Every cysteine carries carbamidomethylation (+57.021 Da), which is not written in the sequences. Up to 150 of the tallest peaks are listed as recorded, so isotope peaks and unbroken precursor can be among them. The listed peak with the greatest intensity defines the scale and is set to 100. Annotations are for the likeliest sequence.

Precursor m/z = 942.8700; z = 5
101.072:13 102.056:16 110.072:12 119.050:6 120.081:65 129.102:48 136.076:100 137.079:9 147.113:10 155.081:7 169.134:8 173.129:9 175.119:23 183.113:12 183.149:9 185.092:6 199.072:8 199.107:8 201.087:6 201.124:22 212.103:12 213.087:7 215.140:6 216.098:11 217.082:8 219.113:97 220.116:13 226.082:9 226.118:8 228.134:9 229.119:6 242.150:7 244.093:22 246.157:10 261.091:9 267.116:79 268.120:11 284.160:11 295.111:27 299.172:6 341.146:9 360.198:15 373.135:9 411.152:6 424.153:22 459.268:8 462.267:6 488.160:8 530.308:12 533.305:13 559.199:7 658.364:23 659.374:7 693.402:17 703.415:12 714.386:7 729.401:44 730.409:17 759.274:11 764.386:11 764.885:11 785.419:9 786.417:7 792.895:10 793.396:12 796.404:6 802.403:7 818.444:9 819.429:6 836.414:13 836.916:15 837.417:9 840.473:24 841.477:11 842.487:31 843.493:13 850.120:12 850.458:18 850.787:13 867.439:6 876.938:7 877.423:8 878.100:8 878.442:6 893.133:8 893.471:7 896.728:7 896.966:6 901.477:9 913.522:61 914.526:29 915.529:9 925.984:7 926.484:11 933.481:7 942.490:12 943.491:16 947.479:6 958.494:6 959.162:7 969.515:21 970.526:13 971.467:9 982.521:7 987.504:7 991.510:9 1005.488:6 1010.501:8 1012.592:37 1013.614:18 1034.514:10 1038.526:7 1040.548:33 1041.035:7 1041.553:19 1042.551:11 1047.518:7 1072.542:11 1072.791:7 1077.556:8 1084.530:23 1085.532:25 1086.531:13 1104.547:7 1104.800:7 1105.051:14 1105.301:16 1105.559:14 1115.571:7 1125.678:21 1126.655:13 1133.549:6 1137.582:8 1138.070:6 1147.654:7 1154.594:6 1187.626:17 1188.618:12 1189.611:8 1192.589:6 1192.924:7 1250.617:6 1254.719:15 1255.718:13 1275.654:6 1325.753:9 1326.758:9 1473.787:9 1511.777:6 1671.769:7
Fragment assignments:
147.113 → y1
693.402 → y5
840.473 → y6
969.515 → y7
1040.548 → y8
1187.626 → y9
764.386 → y12++
792.895 → y13++
836.414 → y14++
295.111 → b2
424.153 → b3
129.102 → y1-H2O
267.116 → a2
299.172 → internal-LNA
341.146 → internal-PNE
102.056 → Imm-E
120.081 → Imm-F
136.076 → Imm-Y
137.079 → Imm-Y M+1
268.120 → a2 M+1
764.885 → y12++ M+1
793.396 → y13++ M+1
836.916 → y14++ M+1
837.417 → y14++ M+2
841.477 → y6 M+1
970.526 → y7 M+1
1041.553 → y8 M+1
1042.551 → y8 M+2
Rank 1: YMEVSGNLRDLYDDKDGLRKEELNAISGPNEFAEFYNRLK selected as M+1
Est. probability: 85%
Modified residues: none; Formula: C207H318N56O68S; Monoisotopic mass: 4708.2868 Da; Intensity explained: 31%; Taxon: Homo sapiens; Neutral mass: 4709.314 Da (M+1 peak); Stretches of unproven order: Y1-M2, V4-I26, P29-E31, Y36-L39

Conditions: The sample was taken from Homo sapiens. Sample details: material: peripheral blood mononuclear cells; treatment: untreated control; extract: nuclear proteins; method: Q Exactive LC-MS/MS. Proteolytic enzyme: trypsin. Fragmentation | HCD.